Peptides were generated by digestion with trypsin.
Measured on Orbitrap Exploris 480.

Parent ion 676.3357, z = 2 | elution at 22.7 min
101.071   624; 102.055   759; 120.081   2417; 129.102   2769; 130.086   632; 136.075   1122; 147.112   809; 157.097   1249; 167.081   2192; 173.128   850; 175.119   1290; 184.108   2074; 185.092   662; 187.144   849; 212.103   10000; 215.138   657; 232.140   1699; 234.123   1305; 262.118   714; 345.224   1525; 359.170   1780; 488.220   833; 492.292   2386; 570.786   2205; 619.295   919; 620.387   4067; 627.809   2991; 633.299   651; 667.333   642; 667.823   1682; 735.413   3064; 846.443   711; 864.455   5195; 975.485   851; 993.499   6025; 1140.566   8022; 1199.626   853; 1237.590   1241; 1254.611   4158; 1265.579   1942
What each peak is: y1 at 175.119 | y2 at 232.140 | y3 at 345.224 | y4 at 492.292 | y5 at 620.387 | y6 at 735.413 | y7 at 864.455 | y8 at 993.499 | y9 at 1140.566 | y9^2 at 570.786 | y10 at 1254.611 | y10^2 at 627.809 | b2 at 212.103 | b3 at 359.170 | y7-H2O at 846.443 | y8-H2O at 975.485 | y10-NH3 at 1237.590 | y10-NH3^2 at 619.295 | a2 at 184.108 | parent-H2O^2 at 667.333 | parent-NH3^2 at 667.823 | internal NF-CO at 234.123 | internal NF at 262.118 | imm. E at 102.055 | imm. F at 120.081
Best hit: PNFEEDKFLGR
Estimated confidence: confident, 99%
Modifications: none | Formula: C61H90N16O19 | Calculated monoisotopic mass: 1350.6568 Da | Precursor error: +0.0 ppm | Bonds covered: 10 of 10 | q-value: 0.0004 | Observed mass: 1350.657 Da | Specificity: one end was not made by the enzyme